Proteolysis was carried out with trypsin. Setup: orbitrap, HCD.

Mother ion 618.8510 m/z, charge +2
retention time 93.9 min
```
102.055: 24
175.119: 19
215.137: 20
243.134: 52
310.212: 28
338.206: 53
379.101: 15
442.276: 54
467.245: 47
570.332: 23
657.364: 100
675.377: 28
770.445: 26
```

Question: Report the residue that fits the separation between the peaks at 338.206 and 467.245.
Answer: A gap of 129.039 fits glutamate (E), residue mass 129.043.

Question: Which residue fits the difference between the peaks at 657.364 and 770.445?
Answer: Observed difference: 113.081. Matching residue: leucine or isoleucine (L/I). Residue mass: 113.084.

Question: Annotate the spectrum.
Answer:
imm(E) 102.055
y1 175.119
internal IE-28 215.137
internal IE 243.134
a3 310.212
b3 338.206
y4 442.276
b4 467.245
y6 570.332
y7 657.364
y8 770.445

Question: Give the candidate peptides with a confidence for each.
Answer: (pyro)-QLIELSGAPVAR
Probability: 99%

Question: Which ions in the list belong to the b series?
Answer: b3 and b4.

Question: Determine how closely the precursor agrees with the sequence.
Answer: The computed m/z is 618.8510; the error is therefore 0.0 ppm.